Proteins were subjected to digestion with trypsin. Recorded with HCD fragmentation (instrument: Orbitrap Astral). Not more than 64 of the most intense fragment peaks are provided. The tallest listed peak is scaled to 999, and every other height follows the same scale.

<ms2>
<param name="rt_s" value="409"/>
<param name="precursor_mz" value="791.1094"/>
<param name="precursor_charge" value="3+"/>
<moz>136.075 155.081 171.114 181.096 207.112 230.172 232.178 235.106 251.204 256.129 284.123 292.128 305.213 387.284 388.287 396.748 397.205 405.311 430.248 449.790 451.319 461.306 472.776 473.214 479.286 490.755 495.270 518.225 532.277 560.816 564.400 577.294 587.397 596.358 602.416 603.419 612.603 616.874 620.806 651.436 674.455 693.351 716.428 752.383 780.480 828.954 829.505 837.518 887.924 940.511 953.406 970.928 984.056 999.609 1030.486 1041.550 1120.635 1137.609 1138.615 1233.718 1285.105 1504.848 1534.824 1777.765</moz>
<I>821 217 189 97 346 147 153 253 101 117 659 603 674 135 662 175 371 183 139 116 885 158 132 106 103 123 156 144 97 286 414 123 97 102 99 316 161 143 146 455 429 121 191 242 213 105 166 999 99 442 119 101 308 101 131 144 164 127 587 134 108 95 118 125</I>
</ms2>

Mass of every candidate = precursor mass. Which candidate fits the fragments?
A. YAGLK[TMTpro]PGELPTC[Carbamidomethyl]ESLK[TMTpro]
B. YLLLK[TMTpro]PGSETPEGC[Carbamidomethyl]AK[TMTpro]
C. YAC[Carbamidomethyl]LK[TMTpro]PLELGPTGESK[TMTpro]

Answer: A

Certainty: very high, 99%
Assignments:
136.075  imm. Y
155.081  PG internal
171.114  GL internal
207.112  a2
235.106  b2
284.123  PGE internal
292.128  b3
305.213  intact tag
397.205  PGEL internal
451.319  y1
560.816  b8++
564.400  y2
603.419  GLK[TMTpro] internal
651.436  y3
674.455  AGLK[TMTpro] internal
716.428  K[TMTpro]PGE internal
780.480  y4
837.518  b5
940.511  y5
984.056  y12++
1041.550  y6
1120.635  b8
1138.615  y7
1233.718  b9
1534.824  y11